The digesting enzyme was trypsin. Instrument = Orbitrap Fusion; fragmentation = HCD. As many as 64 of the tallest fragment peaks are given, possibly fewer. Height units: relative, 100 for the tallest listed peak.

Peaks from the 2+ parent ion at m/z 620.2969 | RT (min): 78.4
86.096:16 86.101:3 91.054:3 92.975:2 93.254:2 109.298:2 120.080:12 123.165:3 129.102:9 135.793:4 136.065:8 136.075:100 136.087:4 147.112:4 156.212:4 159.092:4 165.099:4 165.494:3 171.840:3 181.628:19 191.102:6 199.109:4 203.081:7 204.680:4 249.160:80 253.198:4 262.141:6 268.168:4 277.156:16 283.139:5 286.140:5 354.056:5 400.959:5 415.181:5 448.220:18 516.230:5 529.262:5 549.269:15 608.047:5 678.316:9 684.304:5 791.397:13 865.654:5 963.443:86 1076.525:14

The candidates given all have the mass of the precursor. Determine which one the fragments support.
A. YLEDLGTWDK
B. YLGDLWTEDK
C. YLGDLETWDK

Option: C; peptide: YLGDLETWDK.

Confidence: 99%
Matched peaks:
86.096 immonium L/I
129.102 y1-H2O
136.075 immonium Y
147.112 y1
159.092 immonium W
249.160 a2
262.141 y2
277.156 b2
286.140 internal LGD
415.181 internal GDLE
448.220 y3
549.269 y4
678.316 y5
791.397 y6
963.443 y8
1076.525 y9